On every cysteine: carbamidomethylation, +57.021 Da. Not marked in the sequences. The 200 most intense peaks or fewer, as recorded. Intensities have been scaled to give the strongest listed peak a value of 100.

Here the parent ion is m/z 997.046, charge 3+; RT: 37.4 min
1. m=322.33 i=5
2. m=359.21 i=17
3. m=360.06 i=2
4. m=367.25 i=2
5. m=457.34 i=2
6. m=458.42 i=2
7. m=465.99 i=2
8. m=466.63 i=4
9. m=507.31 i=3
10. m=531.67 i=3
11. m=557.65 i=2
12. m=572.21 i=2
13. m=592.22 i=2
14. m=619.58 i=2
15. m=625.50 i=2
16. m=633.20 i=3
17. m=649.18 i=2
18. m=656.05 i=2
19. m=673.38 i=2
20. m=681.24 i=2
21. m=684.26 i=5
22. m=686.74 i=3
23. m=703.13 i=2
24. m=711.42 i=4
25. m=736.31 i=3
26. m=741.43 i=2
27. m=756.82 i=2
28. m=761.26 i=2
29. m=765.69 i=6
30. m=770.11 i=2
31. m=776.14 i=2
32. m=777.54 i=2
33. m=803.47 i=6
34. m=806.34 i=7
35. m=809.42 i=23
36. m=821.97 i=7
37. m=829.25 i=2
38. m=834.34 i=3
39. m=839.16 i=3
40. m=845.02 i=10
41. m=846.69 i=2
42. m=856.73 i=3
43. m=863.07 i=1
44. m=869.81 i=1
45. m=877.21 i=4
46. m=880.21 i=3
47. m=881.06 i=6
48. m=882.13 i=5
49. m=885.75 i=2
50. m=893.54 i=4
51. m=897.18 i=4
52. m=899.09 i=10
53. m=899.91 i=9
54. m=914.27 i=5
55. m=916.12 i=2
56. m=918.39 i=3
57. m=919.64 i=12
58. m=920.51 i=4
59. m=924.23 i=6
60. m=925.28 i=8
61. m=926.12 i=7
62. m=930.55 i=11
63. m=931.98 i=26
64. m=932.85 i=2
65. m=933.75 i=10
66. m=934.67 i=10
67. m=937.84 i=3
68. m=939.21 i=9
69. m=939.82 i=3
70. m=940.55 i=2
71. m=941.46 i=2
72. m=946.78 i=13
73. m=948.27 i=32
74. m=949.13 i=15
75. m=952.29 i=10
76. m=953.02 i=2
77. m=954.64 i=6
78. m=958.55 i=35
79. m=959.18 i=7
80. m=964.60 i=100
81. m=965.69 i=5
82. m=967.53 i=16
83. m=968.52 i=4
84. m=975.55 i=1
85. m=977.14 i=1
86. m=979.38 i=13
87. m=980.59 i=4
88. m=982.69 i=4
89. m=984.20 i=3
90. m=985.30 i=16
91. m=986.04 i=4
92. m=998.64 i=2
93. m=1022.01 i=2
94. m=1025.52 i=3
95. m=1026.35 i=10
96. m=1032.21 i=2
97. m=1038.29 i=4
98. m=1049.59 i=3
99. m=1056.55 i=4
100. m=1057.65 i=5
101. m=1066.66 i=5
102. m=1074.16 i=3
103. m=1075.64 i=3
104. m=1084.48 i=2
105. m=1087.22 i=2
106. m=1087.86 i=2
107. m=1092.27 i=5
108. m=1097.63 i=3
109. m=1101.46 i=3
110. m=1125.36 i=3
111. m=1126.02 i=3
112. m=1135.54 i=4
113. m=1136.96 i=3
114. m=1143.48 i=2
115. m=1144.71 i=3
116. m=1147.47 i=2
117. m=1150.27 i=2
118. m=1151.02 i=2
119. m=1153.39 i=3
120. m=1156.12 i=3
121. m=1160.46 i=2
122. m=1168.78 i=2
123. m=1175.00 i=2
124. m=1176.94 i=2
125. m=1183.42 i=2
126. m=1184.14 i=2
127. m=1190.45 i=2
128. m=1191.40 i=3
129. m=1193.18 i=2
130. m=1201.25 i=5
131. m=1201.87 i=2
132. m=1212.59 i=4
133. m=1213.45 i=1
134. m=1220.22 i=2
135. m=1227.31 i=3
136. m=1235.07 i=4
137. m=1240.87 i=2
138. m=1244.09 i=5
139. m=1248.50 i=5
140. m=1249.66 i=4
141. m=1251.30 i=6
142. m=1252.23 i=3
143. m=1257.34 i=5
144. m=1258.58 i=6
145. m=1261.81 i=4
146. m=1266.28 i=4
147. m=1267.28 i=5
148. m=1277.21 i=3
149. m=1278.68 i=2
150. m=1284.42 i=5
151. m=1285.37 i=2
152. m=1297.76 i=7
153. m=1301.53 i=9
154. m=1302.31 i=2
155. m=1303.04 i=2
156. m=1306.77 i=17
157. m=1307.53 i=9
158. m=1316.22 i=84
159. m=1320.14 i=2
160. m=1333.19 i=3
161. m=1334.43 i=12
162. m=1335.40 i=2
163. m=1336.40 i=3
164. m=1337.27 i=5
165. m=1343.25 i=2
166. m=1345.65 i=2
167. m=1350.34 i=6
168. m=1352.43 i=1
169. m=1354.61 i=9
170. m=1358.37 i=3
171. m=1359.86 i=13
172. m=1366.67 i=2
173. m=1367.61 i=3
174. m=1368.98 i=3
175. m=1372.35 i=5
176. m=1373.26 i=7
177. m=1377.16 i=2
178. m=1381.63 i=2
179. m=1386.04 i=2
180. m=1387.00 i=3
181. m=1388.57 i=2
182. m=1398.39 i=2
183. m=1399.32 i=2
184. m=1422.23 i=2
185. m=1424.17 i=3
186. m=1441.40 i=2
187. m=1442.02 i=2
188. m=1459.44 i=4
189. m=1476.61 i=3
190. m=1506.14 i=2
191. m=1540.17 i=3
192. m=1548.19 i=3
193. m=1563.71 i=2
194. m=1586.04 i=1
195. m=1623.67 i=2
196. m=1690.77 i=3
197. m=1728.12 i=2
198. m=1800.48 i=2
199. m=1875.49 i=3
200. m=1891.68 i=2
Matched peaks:
359.21 → y3 +SPR
809.42 → y13^2
845.02 → y14^2 +A
967.53 → y17^2 +SSA
806.34 → b8
1056.55 → b10 +SY
1143.48 → b11 +S
1301.53 → b13 +SA
919.64 → b18^2
1316.22 → b24^2
1359.86 → b25^2 +S
958.55 → y17-H2O^2
1354.61 → b14-H2O
964.60 → precursor-H3PO4^3
360.06 → y3+i
Ranked matches: {"SISQSSTDSYSSAASYTDS(+79.97)S(+79.97)DDEVSPR": 0.35, "SISQSSTDSYSSAASYTDS(+79.97)SDDEVS(+79.97)PR": 0.20, "SISQSSTDSYSSAASYTDSS(+79.97)DDEVS(+79.97)PR": 0.15, "SISQSSTDSYSSAASYT(+79.97)DSS(+79.97)DDEVSPR": 0.10, "another sequence or form": 0.20}

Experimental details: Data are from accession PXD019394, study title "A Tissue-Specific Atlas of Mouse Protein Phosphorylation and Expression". Sample organism: Mus musculus. Enzyme used for proteolysis: trypsin. Spectra were acquired by CID fragmentation; the instrument was LTQ Orbitrap. Fragment m/z values are accurate only to about 0.5.